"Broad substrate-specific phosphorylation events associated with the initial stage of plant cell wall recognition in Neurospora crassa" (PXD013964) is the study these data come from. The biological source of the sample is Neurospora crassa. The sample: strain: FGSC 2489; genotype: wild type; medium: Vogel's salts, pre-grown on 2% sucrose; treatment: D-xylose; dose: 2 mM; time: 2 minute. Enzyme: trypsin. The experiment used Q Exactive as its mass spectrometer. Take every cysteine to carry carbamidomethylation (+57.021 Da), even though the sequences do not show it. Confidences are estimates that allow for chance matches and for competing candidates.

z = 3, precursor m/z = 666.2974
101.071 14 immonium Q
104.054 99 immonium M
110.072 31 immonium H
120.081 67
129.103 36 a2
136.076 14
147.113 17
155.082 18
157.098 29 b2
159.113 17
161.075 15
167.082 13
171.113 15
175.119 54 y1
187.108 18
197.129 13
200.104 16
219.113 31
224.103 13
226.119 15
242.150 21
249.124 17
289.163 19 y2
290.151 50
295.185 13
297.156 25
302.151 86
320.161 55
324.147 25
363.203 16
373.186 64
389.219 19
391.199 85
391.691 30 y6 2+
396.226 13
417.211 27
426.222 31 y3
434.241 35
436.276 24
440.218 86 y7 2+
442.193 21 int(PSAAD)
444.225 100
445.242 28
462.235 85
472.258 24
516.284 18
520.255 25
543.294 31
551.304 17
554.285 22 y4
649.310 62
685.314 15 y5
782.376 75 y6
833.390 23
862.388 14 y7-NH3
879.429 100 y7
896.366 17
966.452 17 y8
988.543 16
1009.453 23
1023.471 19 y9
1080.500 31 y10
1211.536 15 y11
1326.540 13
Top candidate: VGMGPSAADMGGSPPMQHNR (confidence 99%)
Calculated mass: 1995.8713 Da
Precursor mass error: -0.5 ppm
Share of listed intensity explained: 36%
Organism: Neurospora crassa
Neutral mass: 1995.870 Da